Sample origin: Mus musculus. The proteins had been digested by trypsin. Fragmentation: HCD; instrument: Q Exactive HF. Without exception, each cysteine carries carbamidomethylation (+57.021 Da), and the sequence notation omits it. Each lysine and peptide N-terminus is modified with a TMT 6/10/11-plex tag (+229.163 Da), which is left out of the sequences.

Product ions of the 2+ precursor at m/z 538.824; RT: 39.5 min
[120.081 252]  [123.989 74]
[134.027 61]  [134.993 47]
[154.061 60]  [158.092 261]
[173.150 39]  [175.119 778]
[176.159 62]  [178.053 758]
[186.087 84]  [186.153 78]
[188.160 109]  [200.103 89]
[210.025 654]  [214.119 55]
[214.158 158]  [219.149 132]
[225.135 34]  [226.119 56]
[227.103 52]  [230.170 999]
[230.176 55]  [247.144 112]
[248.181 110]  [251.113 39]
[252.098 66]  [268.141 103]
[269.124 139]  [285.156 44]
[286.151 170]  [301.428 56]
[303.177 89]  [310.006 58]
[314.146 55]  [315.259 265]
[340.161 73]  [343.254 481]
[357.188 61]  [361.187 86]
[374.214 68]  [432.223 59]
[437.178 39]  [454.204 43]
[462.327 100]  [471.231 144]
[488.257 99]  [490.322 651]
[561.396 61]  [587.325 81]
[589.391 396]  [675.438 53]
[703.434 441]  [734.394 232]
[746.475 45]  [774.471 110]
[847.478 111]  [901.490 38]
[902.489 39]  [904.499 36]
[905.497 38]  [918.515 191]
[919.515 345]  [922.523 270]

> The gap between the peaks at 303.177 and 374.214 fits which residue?
The match is alanine (A): gap 71.037, residue mass 71.037.

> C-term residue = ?
R, arginine.

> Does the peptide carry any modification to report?
No modifications to list.

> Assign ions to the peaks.
y1 +R = 175.119; y2 +Q = 303.177; y3 +A = 374.214; y4 +N = 488.257; y5 +V = 587.325; y6 +F = 734.394; b1 +L = 343.254; b2 +F = 490.322; b3 +V = 589.391; b4 +N = 703.434; b5 +A = 774.471; y1-NH3 = 158.092; y2-NH3 = 286.151; y3-NH3 = 357.188; y4-NH3 = 471.231; a1 = 315.259; a2 = 462.327; a3 = 561.396; a4 = 675.438; a5 = 746.475; internal NA = 186.087; internal AQ = 200.103; internal VN = 214.119; internal FV-CO = 219.149; internal FV = 247.144; internal VNA = 285.156; internal NAQ = 314.146; internal FVN = 361.187; internal FVNA = 432.223; F immonium = 120.081; intact tag = 230.170

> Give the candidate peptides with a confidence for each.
{"LFVNAQR": 0.99}

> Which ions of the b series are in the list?
b1, b2, b3, b4 and b5.

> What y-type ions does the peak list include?
y1, y2, y3, y4, y5 and y6.